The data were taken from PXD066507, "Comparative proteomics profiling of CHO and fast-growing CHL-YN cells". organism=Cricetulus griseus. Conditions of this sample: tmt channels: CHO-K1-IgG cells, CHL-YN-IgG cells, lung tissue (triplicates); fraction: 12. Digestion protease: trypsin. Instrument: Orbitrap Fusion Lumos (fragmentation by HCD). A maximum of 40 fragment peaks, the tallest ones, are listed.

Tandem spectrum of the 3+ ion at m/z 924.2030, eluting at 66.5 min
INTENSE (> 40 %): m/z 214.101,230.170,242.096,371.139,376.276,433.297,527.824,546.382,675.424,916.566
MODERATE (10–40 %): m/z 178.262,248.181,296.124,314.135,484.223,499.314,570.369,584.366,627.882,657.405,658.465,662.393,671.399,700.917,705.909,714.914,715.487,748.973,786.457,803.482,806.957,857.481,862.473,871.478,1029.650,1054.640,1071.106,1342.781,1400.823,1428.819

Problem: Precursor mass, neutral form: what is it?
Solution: Taking the proton mass 1.00728 off the m/z and then multiplying by 3 gives 2769.587 Da.

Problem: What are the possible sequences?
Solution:
1) [TMT6plex]-AK[TMT6plex]GPGAGGLSSSPSEILQELGK[TMT6plex] [high, 99%]

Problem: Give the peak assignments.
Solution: 376.276 y1, 433.297 y2, 546.382 y3, 675.424 y4, 803.482 y5, 916.566 y6, 1029.650 y7, 1342.781 y10, 658.465 b2, 715.487 b3, 499.314 b7^2, 1054.640 b8, 527.824 b8^2, 584.366 b9^2, 627.882 b10^2, 671.399 b11^2, 1428.819 b12, 714.914 b12^2, 806.957 b14^2, 871.478 b15^2, 786.457 y5-NH3, 662.393 b11-H2O^2, 705.909 b12-H2O^2, 862.473 b15-H2O^2, 1400.823 a12, 296.124 int(PSE-H2O), 314.135 int(PSE), 230.170 tag ion

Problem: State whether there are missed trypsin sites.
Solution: Uncut after K2; total 1.